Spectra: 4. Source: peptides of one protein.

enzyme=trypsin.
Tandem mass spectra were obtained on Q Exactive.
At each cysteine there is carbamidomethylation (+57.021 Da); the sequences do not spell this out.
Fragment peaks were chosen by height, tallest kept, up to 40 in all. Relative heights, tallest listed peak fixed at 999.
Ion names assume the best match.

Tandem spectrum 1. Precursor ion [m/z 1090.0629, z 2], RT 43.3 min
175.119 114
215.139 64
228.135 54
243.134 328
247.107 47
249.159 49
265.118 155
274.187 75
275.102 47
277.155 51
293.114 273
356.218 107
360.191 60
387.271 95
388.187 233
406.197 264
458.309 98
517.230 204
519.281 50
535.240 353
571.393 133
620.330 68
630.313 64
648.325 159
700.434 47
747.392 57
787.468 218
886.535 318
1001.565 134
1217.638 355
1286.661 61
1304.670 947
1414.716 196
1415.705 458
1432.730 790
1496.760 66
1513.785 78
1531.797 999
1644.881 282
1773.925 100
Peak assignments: 175.119 is y1, 274.187 is y2, 387.271 is y3, 458.309 is y4, 571.393 is y5, 700.434 is y6, 787.468 is y7, 886.535 is y8, 1001.565 is y9, 1217.638 is y11, 1304.670 is y12, 1432.730 is y13, 1531.797 is y14, 1644.881 is y15, 1773.925 is y16, 293.114 is b2, 406.197 is b3, 535.240 is b4, 648.325 is b5, 747.392 is b6, 1286.661 is y12-H2O, 1414.716 is y13-H2O, 1415.705 is y13-NH3, 1513.785 is y14-H2O, 275.102 is b2-H2O, 388.187 is b3-H2O, 517.230 is b4-H2O, 630.313 is b5-H2O, 265.118 is a2, 620.330 is a5, 215.139 is internal-LE-CO, 228.135 is internal-VQ, 243.134 is internal-LE, 249.159 is internal-YL-CO, 277.155 is internal-YL, 356.218 is internal-LEI, 519.281 is internal-YLEI
Peptide candidates: {"EYLEIVQSESDVSELAIVR": "near certain"}

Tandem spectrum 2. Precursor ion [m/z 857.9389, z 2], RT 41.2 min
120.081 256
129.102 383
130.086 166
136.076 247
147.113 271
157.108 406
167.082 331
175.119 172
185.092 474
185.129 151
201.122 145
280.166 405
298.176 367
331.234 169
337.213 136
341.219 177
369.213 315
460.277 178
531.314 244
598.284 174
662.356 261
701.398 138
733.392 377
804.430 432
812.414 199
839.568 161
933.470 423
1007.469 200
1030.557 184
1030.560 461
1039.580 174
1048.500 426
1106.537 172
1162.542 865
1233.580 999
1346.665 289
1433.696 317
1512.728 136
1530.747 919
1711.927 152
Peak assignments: 147.113 is y1, 331.234 is y3, 460.277 is y4, 531.314 is y5, 662.356 is y6, 733.392 is y7, 804.430 is y8, 933.470 is y9, 1048.500 is y10, 1162.542 is y11, 1233.580 is y12, 1346.665 is y13, 1433.696 is y14, 1530.747 is y15, 185.129 is b2, 369.213 is b4, 129.102 is y1-H2O, 130.086 is y1-NH3, 1512.728 is y15-H2O, 341.219 is a4, 167.082 is internal-PS-H2O, 185.092 is internal-PS, 201.122 is internal-SL, 280.166 is internal-PSL-H2O, 298.176 is internal-PSL, 598.284 is internal-PSLAND
Peptide candidates: {"IAPSLANDEAAMAEAIK": "near certain"}

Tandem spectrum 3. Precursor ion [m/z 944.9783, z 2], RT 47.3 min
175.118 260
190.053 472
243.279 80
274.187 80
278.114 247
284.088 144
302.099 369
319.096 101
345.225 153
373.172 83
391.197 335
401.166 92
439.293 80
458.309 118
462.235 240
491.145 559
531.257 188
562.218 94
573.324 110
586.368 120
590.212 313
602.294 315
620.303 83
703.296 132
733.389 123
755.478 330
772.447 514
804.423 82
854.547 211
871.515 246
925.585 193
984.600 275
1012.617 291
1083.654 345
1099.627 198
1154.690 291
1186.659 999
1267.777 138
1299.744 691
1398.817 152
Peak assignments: 175.118 is y1, 274.187 is y2, 345.225 is y3, 458.309 is y4, 586.368 is y5, 772.447 is y6, 871.515 is y7, 984.600 is y8, 1099.627 is y9, 1186.659 is y10, 1299.744 is y11, 1398.817 is y12, 190.053 is b1, 319.096 is b2, 491.145 is b4, 590.212 is b5, 703.296 is b6, 562.218 is a5, 284.088 is internal-EGD-H2O, 302.099 is internal-EGD, 401.166 is internal-EGDV
Peptide candidates: {"[+42.0106]-M[+15.9949]EGDVISDLVWQLAVR": "near certain"}

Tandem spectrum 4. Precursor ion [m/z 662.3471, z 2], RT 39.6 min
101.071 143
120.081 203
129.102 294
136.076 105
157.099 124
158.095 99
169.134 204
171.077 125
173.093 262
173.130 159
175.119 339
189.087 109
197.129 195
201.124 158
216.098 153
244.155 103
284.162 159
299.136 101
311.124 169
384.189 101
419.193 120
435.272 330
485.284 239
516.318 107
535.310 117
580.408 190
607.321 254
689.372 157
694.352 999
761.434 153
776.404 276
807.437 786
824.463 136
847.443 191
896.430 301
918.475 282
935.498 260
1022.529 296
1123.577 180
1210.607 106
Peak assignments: 175.119 is y1, 435.272 is y3, 607.321 is y5, 694.352 is y6, 807.437 is y7, 935.498 is y8, 1022.529 is y9, 1123.577 is y10, 1210.607 is y11, 201.124 is b2, 158.095 is y1-NH3, 918.475 is y8-NH3, 284.162 is b3-H2O, 173.130 is a2, 171.077 is internal-ST-H2O, 189.087 is internal-ST, 216.098 is internal-SQ, 101.071 is immonium Q, 120.081 is immonium F
Peptide candidates: {"LSTSQLSGDFLR": "near certain"}

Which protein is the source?
Uncharacterized protein (LOC112273014, A0A2K1IVI0, Physcomitrium patens).

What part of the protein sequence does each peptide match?
MEGDVISDLVWQLAVR (1-16), IAPSLANDEAAMAEAIK (56-72), EYLEIVQSESDVSELAIVR (218-236), LSTSQLSGDFLR (823-834).

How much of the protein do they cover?
They cover 64 of 912 residues (7%).